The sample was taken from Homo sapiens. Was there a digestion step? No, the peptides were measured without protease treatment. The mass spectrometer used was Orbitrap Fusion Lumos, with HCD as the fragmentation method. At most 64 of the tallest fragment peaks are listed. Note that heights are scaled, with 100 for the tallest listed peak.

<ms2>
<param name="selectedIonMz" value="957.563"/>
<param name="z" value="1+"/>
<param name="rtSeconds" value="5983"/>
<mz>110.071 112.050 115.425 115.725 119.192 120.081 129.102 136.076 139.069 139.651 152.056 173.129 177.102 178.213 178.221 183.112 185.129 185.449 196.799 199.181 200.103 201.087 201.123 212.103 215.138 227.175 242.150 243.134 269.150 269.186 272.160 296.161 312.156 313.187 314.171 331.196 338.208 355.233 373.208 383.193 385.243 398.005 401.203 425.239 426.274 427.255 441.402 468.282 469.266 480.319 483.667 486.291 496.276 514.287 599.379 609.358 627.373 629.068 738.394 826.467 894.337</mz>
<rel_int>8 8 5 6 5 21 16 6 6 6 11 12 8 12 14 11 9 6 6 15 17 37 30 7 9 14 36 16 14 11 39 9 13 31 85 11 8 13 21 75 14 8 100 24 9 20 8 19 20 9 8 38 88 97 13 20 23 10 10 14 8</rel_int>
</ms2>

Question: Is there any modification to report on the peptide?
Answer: Negative.

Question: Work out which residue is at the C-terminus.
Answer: L/I (leucine or isoleucine).

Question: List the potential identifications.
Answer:
  SLAELIQAL: almost certain, 99%

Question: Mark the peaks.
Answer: a2 173.13, y2-H2O 185.13, internal LI-CO 199.18, internal QA 200.10, internal AE 201.09, b2 201.12, internal EL-CO 215.14, internal LI 227.18, internal IQ 242.15, internal EL 243.13, b3 272.16, internal LAE-H2O 296.16, y3-H2O 313.19, internal LAE 314.17, y3 331.20, internal LIQ 355.23, a4 373.21, b4-H2O 383.19, b4 401.20, y4-H2O 426.27, y4-NH3 427.26, a5 486.29, b5-H2O 496.28, b5 514.29, a6 599.38, b6-H2O 609.36, b6 627.37, b8 826.47

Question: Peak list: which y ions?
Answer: y3.

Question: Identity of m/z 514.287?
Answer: m/z 514.287 is identified as b5, representing the first 5 residues (SLAEL), charge 1+.

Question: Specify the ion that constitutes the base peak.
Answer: That peak, m/z 401.203, is b4: the first 4 residues (SLAE), charge 1+.

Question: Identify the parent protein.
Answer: Sestrin-2 (SESN2, P58004), residues 190 to 198.